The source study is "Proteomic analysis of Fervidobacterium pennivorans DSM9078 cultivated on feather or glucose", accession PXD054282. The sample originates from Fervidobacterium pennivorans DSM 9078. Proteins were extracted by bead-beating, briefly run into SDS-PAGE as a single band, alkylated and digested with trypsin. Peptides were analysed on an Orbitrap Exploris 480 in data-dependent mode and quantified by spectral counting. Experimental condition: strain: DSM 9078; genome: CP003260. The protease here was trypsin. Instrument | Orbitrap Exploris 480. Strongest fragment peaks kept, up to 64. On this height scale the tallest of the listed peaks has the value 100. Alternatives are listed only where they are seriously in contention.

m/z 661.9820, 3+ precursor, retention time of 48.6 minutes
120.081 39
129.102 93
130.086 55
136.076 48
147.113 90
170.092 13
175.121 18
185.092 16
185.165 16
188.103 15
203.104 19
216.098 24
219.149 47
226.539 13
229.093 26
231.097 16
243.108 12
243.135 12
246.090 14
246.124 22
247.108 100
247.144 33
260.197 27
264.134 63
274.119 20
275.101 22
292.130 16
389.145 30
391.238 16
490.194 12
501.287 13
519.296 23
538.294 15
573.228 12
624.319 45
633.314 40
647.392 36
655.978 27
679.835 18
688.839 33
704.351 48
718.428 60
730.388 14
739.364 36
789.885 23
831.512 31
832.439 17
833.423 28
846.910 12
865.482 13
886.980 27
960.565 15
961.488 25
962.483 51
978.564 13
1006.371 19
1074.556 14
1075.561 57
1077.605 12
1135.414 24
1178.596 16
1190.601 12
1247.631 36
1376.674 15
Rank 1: QYNTTEGDDELAKQMIK (0.99)
Mods: none
Calculated monoisotopic mass: 1982.9255 Da
Precursor error: -0.7 ppm
Share of listed intensity explained: 59%
Protein match: Transcriptional regulator with HTH domain and aminotransferase domain (Ferpe_0343, H9UAE1)
Species: Fervidobacterium pennivorans
Cleavage: one end was not made by the enzyme
Order taken from the database: Q1-Y2, D9-E10
Ions assigned: y1-H2O at 129.102; y1-NH3 at 130.086; Imm-Y at 136.076; y1 at 147.113; internal-TT-H2O at 185.092; internal-NT-CO at 188.103; internal-TT at 203.104; internal-NT at 216.098; internal-TE at 231.097; internal-EL at 243.135; y2 at 260.197; a2 at 264.134; b2-H2O at 274.119; b2-NH3 at 275.101; b2 at 292.130; b3-NH3 at 389.145; y3 at 391.238; b4-NH3 at 490.194; y4-H2O at 501.287; y4 at 519.296; y9++ at 538.294; y11++ at 624.319; y5 at 647.392; precursor-H2O+++ at 655.978; y12-H2O++ at 679.835; y12++ at 688.839; y6 at 718.428; y13++ at 739.364; y14++ at 789.885; y7 at 831.512; y15++ at 846.910; b9-H2O at 1006.371; b10-H2O at 1135.414; y10 at 1190.601; y11 at 1247.631; y12 at 1376.674